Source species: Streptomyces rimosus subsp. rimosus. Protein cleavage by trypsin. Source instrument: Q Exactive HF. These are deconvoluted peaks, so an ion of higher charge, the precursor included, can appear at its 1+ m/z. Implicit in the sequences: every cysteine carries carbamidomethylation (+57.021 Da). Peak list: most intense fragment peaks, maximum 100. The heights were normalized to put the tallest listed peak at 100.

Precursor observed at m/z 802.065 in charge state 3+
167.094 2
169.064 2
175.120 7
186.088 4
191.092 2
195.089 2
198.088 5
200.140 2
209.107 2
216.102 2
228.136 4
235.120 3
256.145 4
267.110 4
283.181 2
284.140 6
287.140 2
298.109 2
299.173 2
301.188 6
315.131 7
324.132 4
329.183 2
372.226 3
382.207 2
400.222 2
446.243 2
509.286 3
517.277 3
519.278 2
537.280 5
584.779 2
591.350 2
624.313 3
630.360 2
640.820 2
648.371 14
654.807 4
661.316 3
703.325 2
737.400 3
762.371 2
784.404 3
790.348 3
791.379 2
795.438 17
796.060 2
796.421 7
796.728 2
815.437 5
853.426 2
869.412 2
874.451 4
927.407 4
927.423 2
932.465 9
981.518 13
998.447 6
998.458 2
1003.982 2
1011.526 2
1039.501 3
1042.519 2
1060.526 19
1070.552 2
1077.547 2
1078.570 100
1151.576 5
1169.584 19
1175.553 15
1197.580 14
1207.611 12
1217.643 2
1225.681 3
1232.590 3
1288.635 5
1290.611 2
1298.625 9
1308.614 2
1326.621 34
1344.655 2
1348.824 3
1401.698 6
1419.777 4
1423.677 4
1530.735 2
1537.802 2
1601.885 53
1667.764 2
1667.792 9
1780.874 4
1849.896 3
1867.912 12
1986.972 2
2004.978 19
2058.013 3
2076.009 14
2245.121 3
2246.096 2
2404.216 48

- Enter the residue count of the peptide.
  A total of 22 residues.

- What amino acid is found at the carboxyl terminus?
  R, that is, arginine.

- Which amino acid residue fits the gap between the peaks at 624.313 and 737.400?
  Taking the difference yields 113.087, in agreement with leucine or isoleucine (L/I), residue mass 113.084.

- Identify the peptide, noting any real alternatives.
  * GTGIAHSIHEGHEPWFGTLTTR: secure

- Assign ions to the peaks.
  {"int GH-28": 167.09, "y1": 175.12, "int GH": 195.09, "b3-18": 198.09, "b3": 216.10, "int PW-28": 256.15, "int HE": 267.11, "int PW": 284.14, "a4": 301.19, "int HEG": 324.13, "b4": 329.18, "a5": 372.23, "b5-18": 382.21, "b5": 400.22, "a6": 509.29, "b6": 537.28, "y5": 591.35, "b7": 624.31, "y6-18": 630.36, "y6": 648.37, "b13-18(2+)": 654.81, "b8": 737.40, "y7": 795.44, "parent-18(3+)": 796.06, "b9": 874.45, "y8": 981.52, "b11-18": 1042.52, "b11": 1060.53, "y9": 1078.57, "a12": 1169.58, "b12": 1197.58, "y10": 1207.61, "a13": 1298.63, "b13-18": 1308.61, "b13": 1326.62, "y12": 1401.70, "b14": 1423.68, "y13": 1530.74, "y14": 1667.79, "y15": 1780.87, "y16-18": 1849.90, "y16": 1867.91, "y17-18": 1986.97, "y17": 2004.98, "y18-18": 2058.01, "y18": 2076.01, "y20": 2246.10}

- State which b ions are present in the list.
  b3, b4, b5, b6, b7, b8, b9, b11, b12, b13 and b14.